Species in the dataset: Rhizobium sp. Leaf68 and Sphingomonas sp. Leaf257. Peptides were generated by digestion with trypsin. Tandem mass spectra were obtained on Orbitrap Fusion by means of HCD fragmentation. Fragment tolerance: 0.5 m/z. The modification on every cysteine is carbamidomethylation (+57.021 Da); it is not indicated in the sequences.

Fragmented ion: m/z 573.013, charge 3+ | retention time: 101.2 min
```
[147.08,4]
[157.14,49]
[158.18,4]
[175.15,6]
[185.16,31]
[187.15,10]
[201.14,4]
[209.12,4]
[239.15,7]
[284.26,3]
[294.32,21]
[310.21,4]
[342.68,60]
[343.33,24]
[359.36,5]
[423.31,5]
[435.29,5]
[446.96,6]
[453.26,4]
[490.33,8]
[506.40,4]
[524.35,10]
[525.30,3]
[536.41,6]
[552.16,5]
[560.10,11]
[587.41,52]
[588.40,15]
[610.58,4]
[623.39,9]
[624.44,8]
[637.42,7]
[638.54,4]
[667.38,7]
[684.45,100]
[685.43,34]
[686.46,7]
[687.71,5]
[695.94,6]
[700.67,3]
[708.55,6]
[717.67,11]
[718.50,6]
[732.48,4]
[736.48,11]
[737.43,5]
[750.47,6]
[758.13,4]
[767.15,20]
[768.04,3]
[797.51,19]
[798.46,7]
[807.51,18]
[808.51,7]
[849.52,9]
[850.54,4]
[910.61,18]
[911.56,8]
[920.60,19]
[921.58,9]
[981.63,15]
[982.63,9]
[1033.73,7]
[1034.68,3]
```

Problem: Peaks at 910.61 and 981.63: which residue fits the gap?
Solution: Observed 71.02, residue mass 71.04, matched to alanine (A).

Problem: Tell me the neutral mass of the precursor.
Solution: The value is 1716.017 Da, the product of (m/z − 1.00728) and 3.

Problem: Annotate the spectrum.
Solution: y1 +R = 175.15; y3 +LA = 359.36; y4 +M = 490.33; y5 +P = 587.41; y5^2+ = 294.32; y6 +P = 684.45; y6^2+ = 342.68; y7 +L = 797.51; y8 +L = 910.61; y9 +A = 981.63; y10^2+ +H = 560.10; y11^2+ +T = 610.58; y13^2+ +TL = 717.67; y14^2+ +V = 767.15; b2 +AL = 185.16; b3 +V = 284.26; b8 = 807.51; b9 +L = 920.60; b10 +L = 1033.73; a2 or y1-H2O = 157.14; b7 or b14^2+ = 736.48; y5 13C = 588.40; y6 13C = 685.43; y7 13C = 798.46; b8 13C = 808.51; y8 13C = 911.56; b9 13C = 921.58; y9 13C = 982.63; b10 13C = 1034.68

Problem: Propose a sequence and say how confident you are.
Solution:
* ALVTLTHALLPPMLAR (confident, 99%)

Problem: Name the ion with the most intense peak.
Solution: At m/z 684.45 the ion is y6, which denotes the last 6 residues (PPMLAR), charge 1+.

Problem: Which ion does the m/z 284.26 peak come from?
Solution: The ion b3 gives the peak at m/z 284.26; it corresponds to the first 3 residues (ALV), charge 1+.

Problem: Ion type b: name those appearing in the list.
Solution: b2, b3, b8, b9 and b10.

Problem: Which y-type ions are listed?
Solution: y1, y3, y4, y5, y6, y7, y8, y9, y10, y11, y13 and y14.